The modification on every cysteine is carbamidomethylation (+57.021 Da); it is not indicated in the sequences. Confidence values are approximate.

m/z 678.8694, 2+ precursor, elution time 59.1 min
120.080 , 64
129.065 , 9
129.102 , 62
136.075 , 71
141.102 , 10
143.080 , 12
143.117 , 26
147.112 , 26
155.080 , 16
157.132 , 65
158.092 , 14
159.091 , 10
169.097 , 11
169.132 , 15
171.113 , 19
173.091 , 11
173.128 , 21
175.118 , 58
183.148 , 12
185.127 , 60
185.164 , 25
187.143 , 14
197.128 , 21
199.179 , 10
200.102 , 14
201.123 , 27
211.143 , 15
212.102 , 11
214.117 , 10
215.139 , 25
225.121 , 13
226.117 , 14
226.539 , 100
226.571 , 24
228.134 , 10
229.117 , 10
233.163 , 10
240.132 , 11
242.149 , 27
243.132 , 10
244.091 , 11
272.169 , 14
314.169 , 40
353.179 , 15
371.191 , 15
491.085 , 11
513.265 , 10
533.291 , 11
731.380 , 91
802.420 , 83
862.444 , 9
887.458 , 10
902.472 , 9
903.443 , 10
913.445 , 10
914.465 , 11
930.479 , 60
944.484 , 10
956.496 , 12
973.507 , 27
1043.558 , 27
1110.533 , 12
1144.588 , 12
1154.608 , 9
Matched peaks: 731.380 = y6, 802.420 = y7, 157.132 = a2, 185.127 = b2, 930.479 = y8, 175.118 = y1, 314.169 = b3, 1043.558 = y9, 353.179 = internal-ELQ-H2O, 371.191 = internal-ELQ, 158.092 = y1-NH3, 913.445 = y8-NH3
Rank 1: ALELQAPTVMQR, almost certain, 99%
Modifications: none; Matched intensity: 35%; Cleavages seen: 6 of 11; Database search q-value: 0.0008; Order not fixed by the main ion series: A1-L2, P7-Q11

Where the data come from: Experimental condition: material: tomb wall material. Peptides were generated by digestion with trypsin. MS instrument: Orbitrap Exploris 480.